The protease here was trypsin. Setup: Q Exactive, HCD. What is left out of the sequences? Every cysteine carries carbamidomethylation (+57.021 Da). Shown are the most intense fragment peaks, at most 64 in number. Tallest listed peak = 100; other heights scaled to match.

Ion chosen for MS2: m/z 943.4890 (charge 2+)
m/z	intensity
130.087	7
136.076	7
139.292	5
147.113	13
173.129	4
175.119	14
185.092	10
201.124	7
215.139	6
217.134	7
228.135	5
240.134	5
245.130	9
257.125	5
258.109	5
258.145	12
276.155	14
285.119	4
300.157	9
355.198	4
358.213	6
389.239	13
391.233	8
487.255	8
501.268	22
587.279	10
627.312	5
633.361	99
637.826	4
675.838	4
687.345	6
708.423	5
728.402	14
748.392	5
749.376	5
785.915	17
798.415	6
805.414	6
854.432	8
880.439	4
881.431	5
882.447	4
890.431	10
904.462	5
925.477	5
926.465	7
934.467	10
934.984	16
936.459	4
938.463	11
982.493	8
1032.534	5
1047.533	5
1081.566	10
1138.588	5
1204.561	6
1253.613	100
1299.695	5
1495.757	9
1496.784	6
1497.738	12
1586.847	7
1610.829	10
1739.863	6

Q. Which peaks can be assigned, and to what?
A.
y1 +K: 147.113
y2 +E: 276.155
y3 +L: 389.239
y5 +PF: 633.361
y6 +D: 748.392
y7 +G: 805.414
y9 +QV: 1032.534
y12 +PAV: 1299.695
y13++ +R: 728.402
y14++ +D: 785.915
b2 +SL: 201.124
b5 +DDR: 587.279
b8 +PAV: 854.432
b9 +Q: 982.493
b10 +V: 1081.566
b11 +G: 1138.588
b12 +D: 1253.613
b12++: 627.312
b13++ +P: 675.838
b14 +F: 1497.738
b14++: 749.376
b15 +L: 1610.829
b16 +E: 1739.863
y1-NH3: 130.087
y2-H2O: 258.145
a2: 173.129
PF-CO internal: 217.134
VQ internal: 228.135
PF internal: 245.130
PFL internal: 358.213
PFLE internal: 487.255

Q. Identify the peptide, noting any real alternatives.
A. SLDDRPAVQVGDPFLEK [0.99]